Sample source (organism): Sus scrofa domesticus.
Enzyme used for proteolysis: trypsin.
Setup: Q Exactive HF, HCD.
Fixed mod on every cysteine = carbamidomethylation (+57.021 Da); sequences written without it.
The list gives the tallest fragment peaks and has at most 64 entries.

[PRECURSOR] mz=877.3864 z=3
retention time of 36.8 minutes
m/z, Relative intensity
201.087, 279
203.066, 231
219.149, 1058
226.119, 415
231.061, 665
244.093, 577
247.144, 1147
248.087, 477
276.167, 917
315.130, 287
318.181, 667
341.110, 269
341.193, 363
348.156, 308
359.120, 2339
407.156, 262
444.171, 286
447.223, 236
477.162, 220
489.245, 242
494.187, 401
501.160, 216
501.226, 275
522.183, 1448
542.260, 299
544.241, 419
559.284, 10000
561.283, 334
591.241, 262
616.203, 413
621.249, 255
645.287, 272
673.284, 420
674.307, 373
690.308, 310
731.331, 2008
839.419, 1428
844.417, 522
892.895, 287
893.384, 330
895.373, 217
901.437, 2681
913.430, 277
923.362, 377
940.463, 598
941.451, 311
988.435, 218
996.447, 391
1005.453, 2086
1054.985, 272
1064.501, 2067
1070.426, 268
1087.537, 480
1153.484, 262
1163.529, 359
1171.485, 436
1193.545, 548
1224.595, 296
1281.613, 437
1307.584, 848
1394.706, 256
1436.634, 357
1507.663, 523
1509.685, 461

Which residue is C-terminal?
Lysine (K)

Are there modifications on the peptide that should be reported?
Nope.

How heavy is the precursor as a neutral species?
Using (m/z − 1.00728) × 3, the mass is 2629.137 Da.

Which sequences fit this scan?
DDQYVPQCDDLGHFTPLQCHGK
Assignment confidence: confident, 99%

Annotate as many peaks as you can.
- a2, 203.066
- b2, 231.061
- b3-H2O, 341.110
- y3, 341.193
- b3, 359.120
- int. DQY, 407.156
- a4, 494.187
- y4, 501.226
- b4, 522.183
- int. PQCDD, 616.203
- b5, 621.249
- y7, 839.419
- y15^2, 892.895
- y8, 940.463
- y17-H2O^2, 996.447
- y17^2, 1005.453
- y18^2, 1054.985
- y9, 1087.537
- y10, 1224.595
- y11, 1281.613
- y12, 1394.706
Further peaks fit a co-eluting peptide: VFAENEYGIGDPGETR (2+, m/z 877.41): b2 247.144, y2 276.167, b3 318.181, b4 447.223, y5 559.284, y6 674.307, b6 690.308, y7 731.331, y8 844.417, y9 901.437, y10 1064.501, y11 1193.545, y12 1307.584, y13 1436.634, y14 1507.663